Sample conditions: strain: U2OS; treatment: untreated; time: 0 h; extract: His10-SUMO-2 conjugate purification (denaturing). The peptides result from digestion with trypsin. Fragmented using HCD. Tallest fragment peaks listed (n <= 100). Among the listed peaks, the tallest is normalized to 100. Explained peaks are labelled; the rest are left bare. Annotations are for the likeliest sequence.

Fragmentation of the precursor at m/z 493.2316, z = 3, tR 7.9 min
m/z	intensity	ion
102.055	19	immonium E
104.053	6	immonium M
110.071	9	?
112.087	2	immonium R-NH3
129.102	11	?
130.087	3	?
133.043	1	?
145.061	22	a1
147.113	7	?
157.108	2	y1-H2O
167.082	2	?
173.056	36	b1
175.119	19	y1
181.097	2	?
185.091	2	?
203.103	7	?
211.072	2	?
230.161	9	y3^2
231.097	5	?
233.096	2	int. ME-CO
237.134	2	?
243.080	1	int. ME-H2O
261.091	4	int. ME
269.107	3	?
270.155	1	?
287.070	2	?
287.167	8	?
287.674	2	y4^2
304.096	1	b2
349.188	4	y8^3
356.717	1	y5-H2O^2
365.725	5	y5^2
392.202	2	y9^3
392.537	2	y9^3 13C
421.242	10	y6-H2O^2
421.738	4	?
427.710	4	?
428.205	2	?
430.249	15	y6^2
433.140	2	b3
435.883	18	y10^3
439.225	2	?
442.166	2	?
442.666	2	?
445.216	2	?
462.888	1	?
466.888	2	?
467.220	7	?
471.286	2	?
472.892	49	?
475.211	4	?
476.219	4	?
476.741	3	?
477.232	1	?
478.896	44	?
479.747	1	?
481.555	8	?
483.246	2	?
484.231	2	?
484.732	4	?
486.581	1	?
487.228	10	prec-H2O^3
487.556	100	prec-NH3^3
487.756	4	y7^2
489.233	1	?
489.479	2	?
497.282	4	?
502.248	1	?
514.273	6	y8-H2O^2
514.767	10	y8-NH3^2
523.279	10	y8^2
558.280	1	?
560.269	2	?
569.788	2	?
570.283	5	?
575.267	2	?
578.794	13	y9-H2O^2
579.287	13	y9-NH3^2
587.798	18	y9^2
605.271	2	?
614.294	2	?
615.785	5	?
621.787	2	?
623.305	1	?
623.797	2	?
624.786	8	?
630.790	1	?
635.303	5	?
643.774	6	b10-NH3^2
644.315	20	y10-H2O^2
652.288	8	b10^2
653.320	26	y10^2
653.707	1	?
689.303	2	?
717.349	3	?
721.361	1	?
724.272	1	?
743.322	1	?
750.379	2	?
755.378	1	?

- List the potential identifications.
  [Carbamyl]-EMEADERDRKR
Probability correct: 0.99